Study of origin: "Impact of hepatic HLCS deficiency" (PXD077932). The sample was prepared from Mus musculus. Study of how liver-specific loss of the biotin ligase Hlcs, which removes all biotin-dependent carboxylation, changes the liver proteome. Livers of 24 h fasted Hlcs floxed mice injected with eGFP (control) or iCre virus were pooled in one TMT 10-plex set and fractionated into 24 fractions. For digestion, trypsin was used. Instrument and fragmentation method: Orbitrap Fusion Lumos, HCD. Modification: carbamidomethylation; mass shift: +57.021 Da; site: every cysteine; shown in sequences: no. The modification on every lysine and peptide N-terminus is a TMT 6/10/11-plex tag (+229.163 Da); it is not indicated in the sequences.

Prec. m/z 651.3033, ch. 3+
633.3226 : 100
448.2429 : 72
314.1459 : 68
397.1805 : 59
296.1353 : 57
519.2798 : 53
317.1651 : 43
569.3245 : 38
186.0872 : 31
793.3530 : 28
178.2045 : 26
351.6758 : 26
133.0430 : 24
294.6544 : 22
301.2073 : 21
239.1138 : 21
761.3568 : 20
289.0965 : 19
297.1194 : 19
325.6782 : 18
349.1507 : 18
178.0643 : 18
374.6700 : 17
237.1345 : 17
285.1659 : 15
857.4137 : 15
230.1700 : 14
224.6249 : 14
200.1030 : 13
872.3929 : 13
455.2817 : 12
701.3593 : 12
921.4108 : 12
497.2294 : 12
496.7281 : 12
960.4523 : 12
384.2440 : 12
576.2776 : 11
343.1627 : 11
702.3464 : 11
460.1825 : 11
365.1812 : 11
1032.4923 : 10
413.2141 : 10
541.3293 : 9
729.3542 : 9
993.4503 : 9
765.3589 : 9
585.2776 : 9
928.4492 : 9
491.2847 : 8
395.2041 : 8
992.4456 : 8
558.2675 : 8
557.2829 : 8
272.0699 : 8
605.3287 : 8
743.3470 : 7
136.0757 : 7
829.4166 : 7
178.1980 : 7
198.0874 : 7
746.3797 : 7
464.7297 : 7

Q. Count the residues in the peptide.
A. It contains 16 residues.

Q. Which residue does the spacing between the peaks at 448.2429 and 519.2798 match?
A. The distance between the peaks is 71.0369, which fits the residue mass of alanine (A), 71.0371.

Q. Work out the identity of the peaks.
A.
314.1459 → y3
413.2141 → y4
576.2776 → y5
761.3568 → y7
960.4523 → y9
301.2073 → b1
448.2429 → b2
519.2798 → b3
633.3226 → b4
793.3530 → b5
921.4108 → b6
992.4456 → b7
296.1353 → y3-H2O
395.2041 → y4-H2O
558.2675 → y5-H2O
743.3470 → y7-H2O
872.3929 → y8-NH3
384.2440 → b2-CH4SO
455.2817 → b3-CH4SO
569.3245 → b4-CH4SO
729.3542 → b5-CH4SO
857.4137 → b6-CH4SO
928.4492 → b7-CH4SO
491.2847 → a3
605.3287 → a4
765.3589 → a5
186.0872 → int. AN
200.1030 → int. QA
237.1345 → int. VH
239.1138 → int. HT
289.0965 → int. CQ
349.1507 → int. GQY
133.0430 → imm. C(cam)
136.0757 → imm. Y
230.1700 → cleaved tag
993.4503 → b7 isotope

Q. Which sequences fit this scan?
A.
- AM[+15.9949]ANCQAAQGQYVHTG	very high

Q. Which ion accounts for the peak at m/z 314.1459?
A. Assignment for m/z 314.1459: y3, i.e. the last 3 residues (HTG), charge 1+.